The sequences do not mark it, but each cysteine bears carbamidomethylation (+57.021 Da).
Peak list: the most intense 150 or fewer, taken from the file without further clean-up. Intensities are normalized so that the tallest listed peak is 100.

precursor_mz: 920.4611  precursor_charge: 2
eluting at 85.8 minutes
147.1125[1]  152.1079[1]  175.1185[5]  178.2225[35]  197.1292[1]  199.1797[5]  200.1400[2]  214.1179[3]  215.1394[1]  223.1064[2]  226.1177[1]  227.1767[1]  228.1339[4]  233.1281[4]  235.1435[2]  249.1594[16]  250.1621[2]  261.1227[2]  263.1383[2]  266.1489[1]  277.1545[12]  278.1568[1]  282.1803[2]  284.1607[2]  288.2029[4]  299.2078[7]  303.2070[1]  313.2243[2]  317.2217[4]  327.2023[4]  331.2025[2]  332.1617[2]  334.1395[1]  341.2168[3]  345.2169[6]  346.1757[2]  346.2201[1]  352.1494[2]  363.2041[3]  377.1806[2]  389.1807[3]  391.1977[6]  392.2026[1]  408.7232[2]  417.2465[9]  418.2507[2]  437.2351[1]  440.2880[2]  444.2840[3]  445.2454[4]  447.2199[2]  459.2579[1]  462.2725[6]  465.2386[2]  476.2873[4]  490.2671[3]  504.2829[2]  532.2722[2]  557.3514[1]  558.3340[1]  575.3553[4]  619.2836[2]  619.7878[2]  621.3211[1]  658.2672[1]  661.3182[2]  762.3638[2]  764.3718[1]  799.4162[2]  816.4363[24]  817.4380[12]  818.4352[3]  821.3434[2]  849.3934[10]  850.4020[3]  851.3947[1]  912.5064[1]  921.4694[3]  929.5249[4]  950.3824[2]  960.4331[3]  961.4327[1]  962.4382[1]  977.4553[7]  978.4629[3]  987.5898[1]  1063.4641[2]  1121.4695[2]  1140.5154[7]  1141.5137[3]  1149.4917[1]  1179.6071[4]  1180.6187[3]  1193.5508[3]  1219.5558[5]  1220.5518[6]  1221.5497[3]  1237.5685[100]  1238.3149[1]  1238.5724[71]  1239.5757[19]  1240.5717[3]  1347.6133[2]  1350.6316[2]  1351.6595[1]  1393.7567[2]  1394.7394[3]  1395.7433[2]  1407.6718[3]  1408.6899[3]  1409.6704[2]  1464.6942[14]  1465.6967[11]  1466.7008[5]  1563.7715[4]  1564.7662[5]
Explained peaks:
175.1185 → y(1)
214.1179 → int VGG
228.1339 → int GGI
233.1281 → int PY-CO
235.1435 → int YV-CO
249.1594 → a(2)
250.1621 → a(2) 13C
261.1227 → int PY
263.1383 → int YV
277.1545 → b(2)
278.1568 → b(2) 13C
288.2029 → y(2)
327.2023 → int VGGI
377.1806 → int YVGG
389.1807 → int PYQ
417.2465 → y(3)
418.2507 → y(3) 13C
462.2725 → a(5)
490.2671 → b(5)
532.2722 → y(4)
619.2836 → y(10)++
619.7878 → y(10)++ 13C
661.3182 → y(5)
762.3638 → y(6)
849.3934 → y(7)
850.4020 → y(7) 13C
960.4331 → y(8)-NH3
961.4327 → y(8)-NH3 13C
962.4382 → y(8)-NH3 13C2
977.4553 → y(8)
978.4629 → y(8) 13C
1140.5154 → y(9)
1141.5137 → y(9) 13C
1179.6071 → b(11)
1180.6187 → b(11) 13C
1219.5558 → y(10)-H2O
1220.5518 → y(10)-NH3
1221.5497 → y(10)-NH3 13C
1237.5685 → y(10)
1238.5724 → y(10) 13C
1239.5757 → y(10) 13C2
1240.5717 → y(10) 13C3
1407.6718 → y(12)
1464.6942 → y(13)
1465.6967 → y(13) 13C
1466.7008 → y(13) 13C2
1563.7715 → y(14)
1564.7662 → y(14) 13C
Peptide: LYVGGIPYQSTEDEIR, almost certain
Chemical formula: C82H126N20O28
Theoretical neutral mass: 1838.9050 Da
Error: +1.4 ppm

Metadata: Sample species: Arabidopsis thaliana. The study asks whether the Arabidopsis histone chaperone ASF1 works with the HIRA (H3.3) or CAF-1 (H3.1) deposition pathway. Immunoprecipitation-mass spectrometry of tagged ASF1A and ASF1B from inflorescences identified interacting proteins, alongside genetic, chromatin and transcriptomic analyses of asf1 mutants. Sample details: strain: Col-0; method: IP-MS, 140 min gradient, Orbitrap. Enzyme: trypsin. Fragmentation: HCD.